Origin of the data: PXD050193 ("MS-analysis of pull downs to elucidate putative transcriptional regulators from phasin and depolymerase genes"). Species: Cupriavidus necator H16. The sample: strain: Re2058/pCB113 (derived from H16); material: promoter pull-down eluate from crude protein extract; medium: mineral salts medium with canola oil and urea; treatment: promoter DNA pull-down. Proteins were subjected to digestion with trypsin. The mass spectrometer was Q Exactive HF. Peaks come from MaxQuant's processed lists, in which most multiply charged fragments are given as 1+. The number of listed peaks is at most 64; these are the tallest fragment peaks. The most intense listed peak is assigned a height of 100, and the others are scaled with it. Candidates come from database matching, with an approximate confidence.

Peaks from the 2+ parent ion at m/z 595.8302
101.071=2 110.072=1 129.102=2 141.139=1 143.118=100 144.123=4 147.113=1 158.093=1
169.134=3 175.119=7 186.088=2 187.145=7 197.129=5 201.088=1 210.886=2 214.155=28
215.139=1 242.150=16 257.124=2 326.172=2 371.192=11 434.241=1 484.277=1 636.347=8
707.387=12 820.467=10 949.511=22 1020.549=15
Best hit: [+57.0215]-IAEIAGQYLR
Estimated probability: 70%
Alternatives: [+57.0215]-LAEIAGQYLR - 20%
Precursor neutral mass: 1189.646 Da
Peak identities, assuming the first: [(175.119, "y(1)"), (636.347, "y(5)"), (707.387, "y(6)"), (820.467, "y(7)"), (949.511, "y(8)"), (1020.549, "y(9)"), (242.150, "b(2)"), (371.192, "b(3)"), (484.277, "b(4)"), (158.093, "y(1)-17"), (434.241, "y(3)-17"), (143.118, "a(1)"), (214.155, "a(2)"), (186.088, "internal GQ"), (201.088, "internal AE"), (257.124, "internal AGQ"), (101.071, "immonium Q"), (144.123, "a(1) iso1")]